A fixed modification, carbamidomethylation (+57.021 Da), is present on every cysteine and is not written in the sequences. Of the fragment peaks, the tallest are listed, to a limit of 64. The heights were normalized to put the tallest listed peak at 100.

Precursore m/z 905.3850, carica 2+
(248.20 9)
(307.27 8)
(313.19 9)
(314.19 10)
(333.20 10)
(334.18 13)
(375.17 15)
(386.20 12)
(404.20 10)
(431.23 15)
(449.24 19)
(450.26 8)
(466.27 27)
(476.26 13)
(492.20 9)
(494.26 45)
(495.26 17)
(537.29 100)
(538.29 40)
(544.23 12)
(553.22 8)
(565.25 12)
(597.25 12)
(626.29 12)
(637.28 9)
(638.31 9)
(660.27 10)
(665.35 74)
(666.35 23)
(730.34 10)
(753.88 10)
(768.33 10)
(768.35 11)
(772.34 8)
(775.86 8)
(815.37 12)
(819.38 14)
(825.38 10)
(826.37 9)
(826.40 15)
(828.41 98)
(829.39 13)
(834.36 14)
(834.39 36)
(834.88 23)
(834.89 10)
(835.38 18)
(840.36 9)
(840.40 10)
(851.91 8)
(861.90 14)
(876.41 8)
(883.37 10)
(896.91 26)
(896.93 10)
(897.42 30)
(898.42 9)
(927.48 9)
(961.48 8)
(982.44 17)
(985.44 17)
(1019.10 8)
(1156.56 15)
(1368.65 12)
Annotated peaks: 248.20: y2, 313.19: b4-H2O, 450.26: y4, 466.27: a5, 476.26: b5-H2O, 494.26: b5, 495.26: b5 isotope, 537.29: y5, 538.29: y5 isotope, 626.29: a6, 665.35: y6, 666.35: y6 isotope, 768.35: b7, 828.41: y7, 829.39: y7 isotope, 834.39: y14^2, 883.37: b8, 927.48: y8, 982.44: b9, 1156.56: y10
Candidates:
* AATSYCNDVYQSDSTK [secure]
Formula: C74H112N20O31S
Monoisotopic mass: 1808.7523 Da
Matched intensity: 52%
Cleavages seen: 10 of 15
Organism: Saccharomyces cerevisiae
Residues the ladder does not order: T3-Y5, D13-S14, T15-K16

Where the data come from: The analysed material came from Saccharomyces cerevisiae. Sample details: strain: BY4741; material: isolated vacuoles; genotype: wild type; time: stationary phase. enzyme=trypsin. Fragment tolerance: 0.5 m/z.